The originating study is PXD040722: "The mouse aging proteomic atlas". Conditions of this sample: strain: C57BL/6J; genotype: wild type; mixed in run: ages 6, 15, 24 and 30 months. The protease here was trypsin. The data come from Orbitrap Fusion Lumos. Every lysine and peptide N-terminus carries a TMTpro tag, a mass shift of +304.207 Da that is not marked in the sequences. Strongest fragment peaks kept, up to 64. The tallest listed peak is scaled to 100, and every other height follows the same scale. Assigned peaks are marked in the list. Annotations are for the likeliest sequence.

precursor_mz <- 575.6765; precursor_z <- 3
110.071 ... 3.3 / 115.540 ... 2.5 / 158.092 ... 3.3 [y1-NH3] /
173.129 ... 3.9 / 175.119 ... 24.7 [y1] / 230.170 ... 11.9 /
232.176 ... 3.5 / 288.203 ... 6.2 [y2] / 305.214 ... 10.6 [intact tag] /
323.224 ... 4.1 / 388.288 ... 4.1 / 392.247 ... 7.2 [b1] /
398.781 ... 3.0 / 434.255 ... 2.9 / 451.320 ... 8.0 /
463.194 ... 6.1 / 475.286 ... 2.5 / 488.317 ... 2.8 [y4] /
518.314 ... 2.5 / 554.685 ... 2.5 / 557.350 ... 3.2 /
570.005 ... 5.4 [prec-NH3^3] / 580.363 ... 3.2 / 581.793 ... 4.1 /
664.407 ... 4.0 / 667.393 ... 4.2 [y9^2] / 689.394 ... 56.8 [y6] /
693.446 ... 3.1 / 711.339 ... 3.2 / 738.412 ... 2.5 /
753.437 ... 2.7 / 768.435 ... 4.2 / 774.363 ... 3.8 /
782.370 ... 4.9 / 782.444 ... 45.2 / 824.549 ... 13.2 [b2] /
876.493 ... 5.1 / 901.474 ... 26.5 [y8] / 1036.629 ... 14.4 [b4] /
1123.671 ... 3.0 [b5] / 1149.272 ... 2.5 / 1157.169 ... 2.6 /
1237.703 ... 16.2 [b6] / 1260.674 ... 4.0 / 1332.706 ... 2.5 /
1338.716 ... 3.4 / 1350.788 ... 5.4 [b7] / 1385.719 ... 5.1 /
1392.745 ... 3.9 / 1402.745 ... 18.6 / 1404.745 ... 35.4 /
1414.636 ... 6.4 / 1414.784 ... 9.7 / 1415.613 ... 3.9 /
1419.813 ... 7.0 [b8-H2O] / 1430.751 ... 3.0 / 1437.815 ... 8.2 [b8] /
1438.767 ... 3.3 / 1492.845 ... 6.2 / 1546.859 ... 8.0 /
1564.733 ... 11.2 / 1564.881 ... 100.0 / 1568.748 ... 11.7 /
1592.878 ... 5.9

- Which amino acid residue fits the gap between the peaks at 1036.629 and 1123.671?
  Measured gap 87.042 versus residue mass 87.032: a match to serine (S).

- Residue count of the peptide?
  10 residues in total.

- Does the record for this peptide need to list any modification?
  No, nothing to report.

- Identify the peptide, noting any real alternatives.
  SKPDSNLSIR
Certainty: very strong
Other contenders: none found